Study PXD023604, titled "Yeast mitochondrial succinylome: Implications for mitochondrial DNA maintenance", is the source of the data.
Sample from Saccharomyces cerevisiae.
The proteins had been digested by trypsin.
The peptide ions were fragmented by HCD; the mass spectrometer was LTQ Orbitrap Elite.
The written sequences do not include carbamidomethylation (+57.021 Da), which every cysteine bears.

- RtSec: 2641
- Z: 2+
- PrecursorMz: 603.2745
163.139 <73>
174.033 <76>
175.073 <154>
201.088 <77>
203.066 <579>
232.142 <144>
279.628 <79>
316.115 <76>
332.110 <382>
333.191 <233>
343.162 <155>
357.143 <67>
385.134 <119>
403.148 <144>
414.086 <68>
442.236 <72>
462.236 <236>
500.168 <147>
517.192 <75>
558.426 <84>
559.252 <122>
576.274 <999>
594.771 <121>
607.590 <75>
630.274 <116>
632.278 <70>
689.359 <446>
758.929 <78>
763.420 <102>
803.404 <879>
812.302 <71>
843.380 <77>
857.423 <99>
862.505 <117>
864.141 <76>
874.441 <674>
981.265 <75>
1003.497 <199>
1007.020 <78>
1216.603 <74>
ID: SDEANLNETGR
Match confidence: 0.99
Other candidates: none found
PTMs: none | Elemental formula: C46H76N16O22 | Mass error: +2.0 ppm | Matched intensity: 79% | Source protein: ATP synthase subunit alpha, mitochondrial (ATP1, P07251) | Position in protein: 57-67 | Protein's organism: Saccharomyces cerevisiae | Neutral mass: 1204.534 Da | Stretches of unproven order: S1-D2, G10-R11
Labelled peaks: 175.073 a2; 201.088 EA internal; 203.066 b2; 232.142 y2; 316.115 DEA internal; 332.110 b3; 333.191 y3; 385.134 b4-H2O; 403.148 b4; 462.236 y4; 500.168 b5-NH3; 517.192 b5; 559.252 y5-NH3; 576.274 y5; 594.771 precursor-NH3²⁺; 630.274 b6; 689.359 y6; 803.404 y7; 857.423 y8-NH3; 874.441 y8; 1003.497 y9